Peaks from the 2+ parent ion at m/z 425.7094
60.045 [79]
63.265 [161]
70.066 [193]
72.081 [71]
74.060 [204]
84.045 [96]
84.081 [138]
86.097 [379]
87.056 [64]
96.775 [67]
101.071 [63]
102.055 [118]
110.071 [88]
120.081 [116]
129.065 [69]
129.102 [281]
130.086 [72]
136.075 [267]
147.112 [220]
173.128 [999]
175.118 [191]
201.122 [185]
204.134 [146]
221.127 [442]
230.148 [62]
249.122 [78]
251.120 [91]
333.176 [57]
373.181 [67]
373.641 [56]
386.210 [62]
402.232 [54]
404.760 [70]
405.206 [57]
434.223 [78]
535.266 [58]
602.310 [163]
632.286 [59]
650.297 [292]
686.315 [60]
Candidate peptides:
1. SLDTTE(cam)K 0.75
2. something unlisted 0.25
Neutral mass: 849.404 Da
Annotated peaks: 60.045 is a1, 74.060 is immonium T, 84.081 is immonium K-NH3, 86.097 is immonium L/I, 129.102 is y1-H2O, 130.086 is y1-NH3, 147.112 is y1, 173.128 is a2, 201.122 is b2, 333.176 is y2, 434.223 is y3, 535.266 is y4, 632.286 is y5-H2O, 650.297 is y5

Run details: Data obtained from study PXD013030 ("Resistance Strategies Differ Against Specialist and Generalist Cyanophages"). Sample conditions: organism: Synechococcus; treatment: cyanophage infection. Enzyme used for proteolysis: trypsin. These are HCD spectra acquired on Q Exactive.